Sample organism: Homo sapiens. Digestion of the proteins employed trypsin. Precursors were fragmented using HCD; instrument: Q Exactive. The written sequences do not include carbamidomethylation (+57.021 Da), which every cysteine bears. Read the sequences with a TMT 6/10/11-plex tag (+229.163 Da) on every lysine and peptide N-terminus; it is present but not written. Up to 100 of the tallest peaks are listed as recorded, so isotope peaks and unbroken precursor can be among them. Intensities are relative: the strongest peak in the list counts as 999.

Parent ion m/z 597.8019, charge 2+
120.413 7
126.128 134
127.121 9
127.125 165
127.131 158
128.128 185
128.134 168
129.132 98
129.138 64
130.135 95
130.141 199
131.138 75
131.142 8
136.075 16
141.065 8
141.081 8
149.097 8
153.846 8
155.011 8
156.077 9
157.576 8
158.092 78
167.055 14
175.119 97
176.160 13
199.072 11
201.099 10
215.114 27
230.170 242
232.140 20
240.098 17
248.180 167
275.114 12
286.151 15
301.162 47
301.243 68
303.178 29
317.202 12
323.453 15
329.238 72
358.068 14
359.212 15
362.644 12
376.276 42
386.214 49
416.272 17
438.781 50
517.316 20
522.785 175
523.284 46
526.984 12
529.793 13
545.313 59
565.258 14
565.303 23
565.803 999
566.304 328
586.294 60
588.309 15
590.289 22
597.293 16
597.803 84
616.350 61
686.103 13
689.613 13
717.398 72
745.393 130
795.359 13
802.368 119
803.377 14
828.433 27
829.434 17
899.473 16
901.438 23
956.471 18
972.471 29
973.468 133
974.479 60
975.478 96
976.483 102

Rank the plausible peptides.
VSEAEM[Oxidation]AGR (confidence 99%)

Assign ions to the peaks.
[(126.13, "reporter ion"), (127.12, "reporter ion"), (127.13, "reporter ion"), (127.13, "reporter ion"), (128.13, "reporter ion"), (128.13, "reporter ion"), (129.13, "reporter ion"), (129.14, "reporter ion"), (130.14, "reporter ion"), (130.14, "reporter ion"), (131.14, "reporter ion"), (131.14, "reporter ion"), (158.09, "y1-NH3"), (175.12, "y1"), (215.11, "y2-NH3"), (230.17, "tag ion"), (232.14, "y2"), (286.15, "y3-NH3"), (301.24, "a1"), (303.18, "y3"), (329.24, "b1"), (386.21, "y4-CH4SO"), (416.27, "b2"), (517.32, "a3"), (545.31, "b3"), (565.80, "prec-CH4SO²⁺"), (566.30, "prec-CH4SO²⁺ isotope"), (586.29, "y6-CH4SO"), (597.80, "prec²⁺"), (616.35, "b4"), (717.40, "a5"), (745.39, "b5"), (802.37, "y8-CH4SO"), (803.38, "y8-CH4SO isotope"), (828.43, "b6-CH4SO"), (829.43, "b6-CH4SO isotope"), (899.47, "b7-CH4SO")]

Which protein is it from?
Fibulin-2 (FBLN2, P98095), residues 577 to 585.

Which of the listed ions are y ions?
y1, y2 and y3.

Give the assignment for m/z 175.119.
That's y1 at m/z 175.119, in other words the last residue (R), charge 1+.